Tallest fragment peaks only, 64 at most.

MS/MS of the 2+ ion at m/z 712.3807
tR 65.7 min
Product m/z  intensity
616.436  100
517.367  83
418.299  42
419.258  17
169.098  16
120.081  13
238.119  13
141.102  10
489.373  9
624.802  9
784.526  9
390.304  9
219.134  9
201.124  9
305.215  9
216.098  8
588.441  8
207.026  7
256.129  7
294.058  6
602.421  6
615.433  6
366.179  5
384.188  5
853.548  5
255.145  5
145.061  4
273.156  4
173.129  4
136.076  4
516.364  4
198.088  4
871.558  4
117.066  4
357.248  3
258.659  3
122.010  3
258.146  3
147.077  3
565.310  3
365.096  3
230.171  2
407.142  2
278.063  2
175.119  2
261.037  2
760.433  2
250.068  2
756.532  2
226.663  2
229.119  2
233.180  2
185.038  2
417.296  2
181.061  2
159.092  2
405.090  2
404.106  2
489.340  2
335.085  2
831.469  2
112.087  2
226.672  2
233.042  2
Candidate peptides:
#1 [+304.2071]-LVVPASQC[+45.9877]GSL - secure, 99%
Molecular formula: C55[13C]7H107N13[15N]2O18S2
Theoretical neutral mass: 1422.7535 Da
Precursor mass error: -4.7 ppm
Matched intensity: 76%
Bonds covered: 6 of 10
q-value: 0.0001
Specificity: one end was not made by the enzyme
Order taken from the database: P4-A5, Q7-G9, S10-L11
Matched peaks: 117.066 int. GS-CO, 141.102 int. PA-CO, 145.061 int. GS, 169.098 int. PA, 198.088 int. SQ-H2O, 201.124 y2-H2O, 207.026 int. C[+45.9877]G, 216.098 int. SQ, 219.134 y2, 238.119 int. PAS-H2O, 250.068 int. QC[+45.9877]-CO, 256.129 int. PAS, 258.146 y3-H2O, 278.063 int. QC[+45.9877], 294.058 int. C[+45.9877]GS, 305.215 intact tag, 335.085 int. QC[+45.9877]G, 365.096 int. SQC[+45.9877], 384.188 int. PASQ, 390.304 a1, 407.142 y4-H2O, 418.299 b1, 489.373 a2, 517.367 b2, 588.441 a3, 616.436 b3, 756.532 a5, 784.526 b5, 853.548 b6-H2O, 871.558 b6

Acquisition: The sample comes from Homo sapiens. Protease used: trypsin. Mass spectrometer Orbitrap Exploris 480, fragmentation HCD.